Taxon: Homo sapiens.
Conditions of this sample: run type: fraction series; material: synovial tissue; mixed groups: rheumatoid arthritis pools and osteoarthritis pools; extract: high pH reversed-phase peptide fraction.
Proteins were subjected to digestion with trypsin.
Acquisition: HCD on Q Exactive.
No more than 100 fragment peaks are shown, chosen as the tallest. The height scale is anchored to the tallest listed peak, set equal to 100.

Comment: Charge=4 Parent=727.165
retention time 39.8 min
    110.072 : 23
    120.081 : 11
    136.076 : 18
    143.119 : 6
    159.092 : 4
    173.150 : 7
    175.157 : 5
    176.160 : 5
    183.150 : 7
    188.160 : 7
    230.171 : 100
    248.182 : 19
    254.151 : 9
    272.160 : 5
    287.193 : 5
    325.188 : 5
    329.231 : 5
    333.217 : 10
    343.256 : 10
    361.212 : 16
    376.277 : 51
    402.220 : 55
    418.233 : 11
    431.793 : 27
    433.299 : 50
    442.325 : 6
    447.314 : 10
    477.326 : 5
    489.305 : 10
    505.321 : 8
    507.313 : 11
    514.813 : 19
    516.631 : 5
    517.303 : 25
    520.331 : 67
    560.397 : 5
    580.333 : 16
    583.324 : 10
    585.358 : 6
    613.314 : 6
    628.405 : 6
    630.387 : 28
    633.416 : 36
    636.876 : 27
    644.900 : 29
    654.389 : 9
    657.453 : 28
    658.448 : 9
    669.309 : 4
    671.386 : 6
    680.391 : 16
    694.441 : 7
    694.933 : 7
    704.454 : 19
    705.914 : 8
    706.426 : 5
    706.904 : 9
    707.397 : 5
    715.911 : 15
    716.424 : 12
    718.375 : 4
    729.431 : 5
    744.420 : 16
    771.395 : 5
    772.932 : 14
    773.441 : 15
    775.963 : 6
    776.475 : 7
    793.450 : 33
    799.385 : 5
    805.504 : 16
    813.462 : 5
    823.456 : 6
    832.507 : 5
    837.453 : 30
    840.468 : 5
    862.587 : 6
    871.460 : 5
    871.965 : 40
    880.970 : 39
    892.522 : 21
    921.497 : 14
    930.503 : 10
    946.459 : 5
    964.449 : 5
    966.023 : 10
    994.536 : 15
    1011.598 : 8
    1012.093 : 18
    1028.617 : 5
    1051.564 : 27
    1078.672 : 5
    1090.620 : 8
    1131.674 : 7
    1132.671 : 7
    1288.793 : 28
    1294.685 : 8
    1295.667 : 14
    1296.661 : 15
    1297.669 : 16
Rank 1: [TMT6plex]-TK[TMT6plex]PQDMISAGGESVAGITAISGK[TMT6plex] - confident, 99%
PTMs: a TMT 6/10/11-plex tag on the N-terminus, a TMT 6/10/11-plex tag on K2 and a TMT 6/10/11-plex tag on K23
Calculated mass: 2904.6199 Da
Matched intensity: 45%
Bond coverage: 18 of 22
Taxon: Homo sapiens
Neutral mass: 2904.631 Da
Matched peaks:
| m/z | ion |
|---|---|
| 230.171 | cleaved tag |
| 254.151 | int ISA-18 |
| 272.160 | int ISA |
| 376.277 | y1 |
| 433.299 | y2 |
| 514.813 | b5^2+ |
| 520.331 | y3 |
| 580.333 | b6^2+ |
| 633.416 | y4 |
| 636.876 | b7^2+ |
| 671.386 | b8-18^2+ |
| 680.391 | b8^2+ |
| 704.454 | y5 |
| 706.904 | b9-18^2+ |
| 707.397 | b9-17^2+ |
| 715.911 | b9^2+ |
| 744.420 | b10^2+ |
| 772.932 | b11^2+ |
| 805.504 | y6 |
| 837.453 | b12^2+ |
| 871.965 | b13-18^2+ |
| 880.970 | b13^2+ |
| 921.497 | b14-18^2+ |
| 930.503 | b14^2+ |
| 966.023 | b15^2+ |
| 994.536 | b16^2+ |
| 1011.598 | b5-17 |
| 1028.617 | b5 |